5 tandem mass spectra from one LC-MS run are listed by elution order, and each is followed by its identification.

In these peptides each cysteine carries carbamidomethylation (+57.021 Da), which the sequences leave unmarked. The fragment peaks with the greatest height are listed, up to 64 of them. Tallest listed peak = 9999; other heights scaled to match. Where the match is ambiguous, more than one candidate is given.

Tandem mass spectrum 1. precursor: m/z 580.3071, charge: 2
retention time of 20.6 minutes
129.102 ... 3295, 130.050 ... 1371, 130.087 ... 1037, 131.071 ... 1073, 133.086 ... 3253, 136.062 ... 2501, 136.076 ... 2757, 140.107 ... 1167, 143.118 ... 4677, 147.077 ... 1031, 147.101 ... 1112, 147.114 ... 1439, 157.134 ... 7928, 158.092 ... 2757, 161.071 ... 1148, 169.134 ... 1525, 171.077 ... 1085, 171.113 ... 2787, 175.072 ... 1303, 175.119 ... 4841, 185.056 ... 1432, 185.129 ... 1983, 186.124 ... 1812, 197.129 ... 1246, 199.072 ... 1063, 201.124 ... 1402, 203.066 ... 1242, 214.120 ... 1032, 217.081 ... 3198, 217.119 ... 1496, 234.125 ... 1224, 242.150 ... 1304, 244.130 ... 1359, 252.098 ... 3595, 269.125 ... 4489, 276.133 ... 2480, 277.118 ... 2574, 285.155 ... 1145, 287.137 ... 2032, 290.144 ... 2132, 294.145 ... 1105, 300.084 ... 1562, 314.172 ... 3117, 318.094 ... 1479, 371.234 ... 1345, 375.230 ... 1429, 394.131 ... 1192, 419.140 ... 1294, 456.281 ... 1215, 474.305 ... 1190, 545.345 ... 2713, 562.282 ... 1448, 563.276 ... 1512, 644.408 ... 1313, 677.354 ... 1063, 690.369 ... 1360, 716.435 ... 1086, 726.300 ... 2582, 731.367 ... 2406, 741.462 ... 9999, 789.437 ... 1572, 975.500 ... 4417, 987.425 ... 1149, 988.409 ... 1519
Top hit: DSDTPVAVISR
P(correct): 90%
Lower-ranked matches: none close
Matched intensity: 24%
Interpreted peaks:
129.102 ... 3295 (?), 130.050 ... 1371 (?), 130.087 ... 1037 (?), 131.071 ... 1073 (?), 133.086 ... 3253 (?), 136.062 ... 2501 (?), 136.076 ... 2757 (?), 140.107 ... 1167 (?), 143.118 ... 4677 (?), 147.077 ... 1031 (?), 147.101 ... 1112 (?), 147.114 ... 1439 (?), 157.134 ... 7928 (?), 158.092 ... 2757 (y1-17), 161.071 ... 1148 (?), 169.134 ... 1525 (?), 171.077 ... 1085 (?), 171.113 ... 2787 (?), 175.072 ... 1303 (a2), 175.119 ... 4841 (y1), 185.056 ... 1432 (b2-18), 185.129 ... 1983 (?), 186.124 ... 1812 (?), 197.129 ... 1246 (?), 199.072 ... 1063 (?), 201.124 ... 1402 (?), 203.066 ... 1242 (b2), 214.120 ... 1032 (?), 217.081 ... 3198 (?), 217.119 ... 1496 (?), 234.125 ... 1224 (?), 242.150 ... 1304 (?), 244.130 ... 1359 (?), 252.098 ... 3595 (?), 269.125 ... 4489 (?), 276.133 ... 2480 (?), 277.118 ... 2574 (?), 285.155 ... 1145 (?), 287.137 ... 2032 (?), 290.144 ... 2132 (?), 294.145 ... 1105 (?), 300.084 ... 1562 (b3-18), 314.172 ... 3117 (?), 318.094 ... 1479 (b3), 371.234 ... 1345 (y7^2+), 375.230 ... 1429 (?), 394.131 ... 1192 (?), 419.140 ... 1294 (b4), 456.281 ... 1215 (?), 474.305 ... 1190 (y4), 545.345 ... 2713 (y5), 562.282 ... 1448 (?), 563.276 ... 1512 (?), 644.408 ... 1313 (y6), 677.354 ... 1063 (?), 690.369 ... 1360 (?), 716.435 ... 1086 (?), 726.300 ... 2582 (?), 731.367 ... 2406 (?), 741.462 ... 9999 (y7), 789.437 ... 1572 (?), 975.500 ... 4417 (?), 987.425 ... 1149 (?), 988.409 ... 1519 (?)

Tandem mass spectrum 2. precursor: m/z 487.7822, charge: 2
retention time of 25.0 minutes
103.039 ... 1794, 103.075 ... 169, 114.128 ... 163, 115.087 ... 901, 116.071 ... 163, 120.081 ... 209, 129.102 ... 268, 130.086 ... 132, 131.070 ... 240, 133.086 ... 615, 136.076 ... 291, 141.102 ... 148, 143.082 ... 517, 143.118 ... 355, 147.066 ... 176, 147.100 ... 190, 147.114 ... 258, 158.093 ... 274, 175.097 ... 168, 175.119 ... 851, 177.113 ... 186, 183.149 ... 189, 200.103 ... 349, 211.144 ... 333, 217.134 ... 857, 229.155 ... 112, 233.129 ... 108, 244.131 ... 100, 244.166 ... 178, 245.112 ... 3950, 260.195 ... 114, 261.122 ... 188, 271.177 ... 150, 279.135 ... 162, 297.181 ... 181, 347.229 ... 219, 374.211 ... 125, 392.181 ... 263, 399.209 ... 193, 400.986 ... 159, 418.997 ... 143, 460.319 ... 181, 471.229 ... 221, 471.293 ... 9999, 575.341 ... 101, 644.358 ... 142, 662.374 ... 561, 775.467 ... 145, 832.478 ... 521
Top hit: AAGLSDLSLK
P(correct): 90%
Lower-ranked matches: none close
Matched intensity: 15%
Interpreted peaks:
103.039 ... 1794 (?), 103.075 ... 169 (?), 114.128 ... 163 (?), 115.087 ... 901 (a2), 116.071 ... 163 (?), 120.081 ... 209 (?), 129.102 ... 268 (y1-18), 130.086 ... 132 (y1-17), 131.070 ... 240 (?), 133.086 ... 615 (?), 136.076 ... 291 (?), 141.102 ... 148 (?), 143.082 ... 517 (b2), 143.118 ... 355 (?), 147.066 ... 176 (?), 147.100 ... 190 (?), 147.114 ... 258 (y1), 158.093 ... 274 (?), 175.097 ... 168 (?), 175.119 ... 851 (?), 177.113 ... 186 (?), 183.149 ... 189 (?), 200.103 ... 349 (b3), 211.144 ... 333 (?), 217.134 ... 857 (?), 229.155 ... 112 (?), 233.129 ... 108 (?), 244.131 ... 100 (?), 244.166 ... 178 (?), 245.112 ... 3950 (?), 260.195 ... 114 (y2), 261.122 ... 188 (?), 271.177 ... 150 (?), 279.135 ... 162 (?), 297.181 ... 181 (?), 347.229 ... 219 (y3), 374.211 ... 125 (?), 392.181 ... 263 (?), 399.209 ... 193 (?), 400.986 ... 159 (?), 418.997 ... 143 (?), 460.319 ... 181 (y4), 471.229 ... 221 (?), 471.293 ... 9999 (?), 575.341 ... 101 (y5), 644.358 ... 142 (y6-18), 662.374 ... 561 (y6), 775.467 ... 145 (?), 832.478 ... 521 (y8)

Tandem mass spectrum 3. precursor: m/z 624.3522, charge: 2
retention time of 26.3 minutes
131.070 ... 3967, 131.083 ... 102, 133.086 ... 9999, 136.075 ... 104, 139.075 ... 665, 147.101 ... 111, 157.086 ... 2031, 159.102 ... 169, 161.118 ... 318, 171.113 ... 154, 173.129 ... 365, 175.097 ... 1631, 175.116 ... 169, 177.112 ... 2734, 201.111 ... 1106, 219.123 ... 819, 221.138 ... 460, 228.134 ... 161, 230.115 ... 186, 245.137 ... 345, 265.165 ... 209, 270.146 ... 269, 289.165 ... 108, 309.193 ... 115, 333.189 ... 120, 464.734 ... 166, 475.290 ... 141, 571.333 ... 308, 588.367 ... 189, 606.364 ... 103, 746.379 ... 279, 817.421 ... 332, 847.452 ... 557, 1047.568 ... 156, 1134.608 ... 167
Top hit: LSSLGSDLGASIK
P(correct): 90%
Lower-ranked matches: none close
Matched intensity: 6%
Interpreted peaks:
131.070 ... 3967 (?), 131.083 ... 102 (?), 133.086 ... 9999 (?), 136.075 ... 104 (?), 139.075 ... 665 (?), 147.101 ... 111 (?), 157.086 ... 2031 (?), 159.102 ... 169 (?), 161.118 ... 318 (?), 171.113 ... 154 (?), 173.129 ... 365 (a2), 175.097 ... 1631 (?), 175.116 ... 169 (?), 177.112 ... 2734 (?), 201.111 ... 1106 (?), 219.123 ... 819 (?), 221.138 ... 460 (?), 228.134 ... 161 (?), 230.115 ... 186 (?), 245.137 ... 345 (?), 265.165 ... 209 (?), 270.146 ... 269 (b3-18), 289.165 ... 108 (?), 309.193 ... 115 (?), 333.189 ... 120 (?), 464.734 ... 166 (?), 475.290 ... 141 (y5), 571.333 ... 308 (?), 588.367 ... 189 (y6), 606.364 ... 103 (?), 746.379 ... 279 (?), 817.421 ... 332 (?), 847.452 ... 557 (y9), 1047.568 ... 156 (y11), 1134.608 ... 167 (y12)

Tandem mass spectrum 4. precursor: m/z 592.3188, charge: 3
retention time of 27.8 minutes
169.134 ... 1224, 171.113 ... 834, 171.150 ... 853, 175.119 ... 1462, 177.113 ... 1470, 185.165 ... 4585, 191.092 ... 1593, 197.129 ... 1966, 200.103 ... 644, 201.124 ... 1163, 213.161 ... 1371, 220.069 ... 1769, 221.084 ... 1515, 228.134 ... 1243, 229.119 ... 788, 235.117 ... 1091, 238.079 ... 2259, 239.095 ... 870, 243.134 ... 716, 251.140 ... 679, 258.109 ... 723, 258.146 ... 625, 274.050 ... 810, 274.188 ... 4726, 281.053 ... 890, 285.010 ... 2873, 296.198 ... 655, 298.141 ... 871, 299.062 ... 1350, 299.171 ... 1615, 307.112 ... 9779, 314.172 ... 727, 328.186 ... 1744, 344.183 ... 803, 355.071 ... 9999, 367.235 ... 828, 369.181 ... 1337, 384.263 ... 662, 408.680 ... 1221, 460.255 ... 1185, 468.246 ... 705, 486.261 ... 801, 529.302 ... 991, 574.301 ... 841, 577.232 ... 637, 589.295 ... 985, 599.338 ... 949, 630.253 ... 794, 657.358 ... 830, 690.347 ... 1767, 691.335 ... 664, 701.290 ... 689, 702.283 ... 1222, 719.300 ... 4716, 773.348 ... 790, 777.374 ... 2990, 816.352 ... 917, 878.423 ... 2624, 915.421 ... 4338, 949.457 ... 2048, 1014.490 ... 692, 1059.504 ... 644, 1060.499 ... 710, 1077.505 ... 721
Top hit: LVDLSAVQATSTEADVR
P(correct): 90%
Lower-ranked matches: none close
Matched intensity: 29%
Interpreted peaks:
169.134 ... 1224 (?), 171.113 ... 834 (?), 171.150 ... 853 (?), 175.119 ... 1462 (y1), 177.113 ... 1470 (?), 185.165 ... 4585 (a2), 191.092 ... 1593 (?), 197.129 ... 1966 (?), 200.103 ... 644 (?), 201.124 ... 1163 (?), 213.161 ... 1371 (b2), 220.069 ... 1769 (?), 221.084 ... 1515 (?), 228.134 ... 1243 (?), 229.119 ... 788 (?), 235.117 ... 1091 (?), 238.079 ... 2259 (?), 239.095 ... 870 (?), 243.134 ... 716 (?), 251.140 ... 679 (?), 258.109 ... 723 (?), 258.146 ... 625 (SAV internal), 274.050 ... 810 (?), 274.188 ... 4726 (y2), 281.053 ... 890 (?), 285.010 ... 2873 (?), 296.198 ... 655 (?), 298.141 ... 871 (?), 299.062 ... 1350 (?), 299.171 ... 1615 (AVQ internal), 307.112 ... 9779 (?), 314.172 ... 727 (?), 328.186 ... 1744 (b3), 344.183 ... 803 (?), 355.071 ... 9999 (?), 367.235 ... 828 (?), 369.181 ... 1337 (?), 384.263 ... 662 (?), 408.680 ... 1221 (?), 460.255 ... 1185 (y4), 468.246 ... 705 (?), 486.261 ... 801 (?), 529.302 ... 991 (?), 574.301 ... 841 (?), 577.232 ... 637 (?), 589.295 ... 985 (y5), 599.338 ... 949 (b6), 630.253 ... 794 (?), 657.358 ... 830 (?), 690.347 ... 1767 (y6), 691.335 ... 664 (?), 701.290 ... 689 (?), 702.283 ... 1222 (?), 719.300 ... 4716 (?), 773.348 ... 790 (?), 777.374 ... 2990 (y7), 816.352 ... 917 (?), 878.423 ... 2624 (y8), 915.421 ... 4338 (?), 949.457 ... 2048 (y9), 1014.490 ... 692 (?), 1059.504 ... 644 (y10-18), 1060.499 ... 710 (y10-17), 1077.505 ... 721 (y10)

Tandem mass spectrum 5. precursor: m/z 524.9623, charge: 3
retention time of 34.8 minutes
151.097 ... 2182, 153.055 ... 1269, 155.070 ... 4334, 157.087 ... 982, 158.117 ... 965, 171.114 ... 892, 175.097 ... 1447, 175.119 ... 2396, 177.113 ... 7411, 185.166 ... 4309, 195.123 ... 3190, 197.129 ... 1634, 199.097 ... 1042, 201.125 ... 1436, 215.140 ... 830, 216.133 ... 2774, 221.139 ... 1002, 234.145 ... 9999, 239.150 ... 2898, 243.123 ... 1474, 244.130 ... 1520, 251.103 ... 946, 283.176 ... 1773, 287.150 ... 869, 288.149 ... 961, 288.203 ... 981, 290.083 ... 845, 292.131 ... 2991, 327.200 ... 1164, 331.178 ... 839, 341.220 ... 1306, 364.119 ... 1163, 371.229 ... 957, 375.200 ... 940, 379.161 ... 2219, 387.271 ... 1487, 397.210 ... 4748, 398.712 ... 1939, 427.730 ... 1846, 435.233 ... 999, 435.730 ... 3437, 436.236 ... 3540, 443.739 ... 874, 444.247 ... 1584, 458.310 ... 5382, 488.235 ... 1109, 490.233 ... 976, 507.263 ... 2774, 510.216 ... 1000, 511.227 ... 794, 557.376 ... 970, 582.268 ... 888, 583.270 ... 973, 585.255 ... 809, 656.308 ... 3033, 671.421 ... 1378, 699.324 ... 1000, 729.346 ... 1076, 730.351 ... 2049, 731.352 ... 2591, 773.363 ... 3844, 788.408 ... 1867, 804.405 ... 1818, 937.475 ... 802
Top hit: TKTQVQTDNVAVLR
P(correct): 90%
Lower-ranked matches: none close
Matched intensity: 11%
Interpreted peaks:
151.097 ... 2182 (?), 153.055 ... 1269 (?), 155.070 ... 4334 (?), 157.087 ... 982 (?), 158.117 ... 965 (?), 171.114 ... 892 (?), 175.097 ... 1447 (?), 175.119 ... 2396 (y1), 177.113 ... 7411 (?), 185.166 ... 4309 (?), 195.123 ... 3190 (?), 197.129 ... 1634 (?), 199.097 ... 1042 (?), 201.125 ... 1436 (?), 215.140 ... 830 (?), 216.133 ... 2774 (?), 221.139 ... 1002 (?), 234.145 ... 9999 (?), 239.150 ... 2898 (?), 243.123 ... 1474 (?), 244.130 ... 1520 (?), 251.103 ... 946 (?), 283.176 ... 1773 (?), 287.150 ... 869 (?), 288.149 ... 961 (?), 288.203 ... 981 (y2), 290.083 ... 845 (?), 292.131 ... 2991 (?), 327.200 ... 1164 (?), 331.178 ... 839 (?), 341.220 ... 1306 (?), 364.119 ... 1163 (?), 371.229 ... 957 (?), 375.200 ... 940 (?), 379.161 ... 2219 (?), 387.271 ... 1487 (y3), 397.210 ... 4748 (?), 398.712 ... 1939 (?), 427.730 ... 1846 (?), 435.233 ... 999 (?), 435.730 ... 3437 (?), 436.236 ... 3540 (?), 443.739 ... 874 (?), 444.247 ... 1584 (y8^2+), 458.310 ... 5382 (y4), 488.235 ... 1109 (?), 490.233 ... 976 (?), 507.263 ... 2774 (?), 510.216 ... 1000 (?), 511.227 ... 794 (?), 557.376 ... 970 (y5), 582.268 ... 888 (?), 583.270 ... 973 (?), 585.255 ... 809 (?), 656.308 ... 3033 (?), 671.421 ... 1378 (y6), 699.324 ... 1000 (?), 729.346 ... 1076 (?), 730.351 ... 2049 (?), 731.352 ... 2591 (?), 773.363 ... 3844 (?), 788.408 ... 1867 (?), 804.405 ... 1818 (?), 937.475 ... 802 (?)

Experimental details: The digest was prepared with trypsin. Acquisition details: instrument Orbitrap Exploris 240, fragmentation HCD.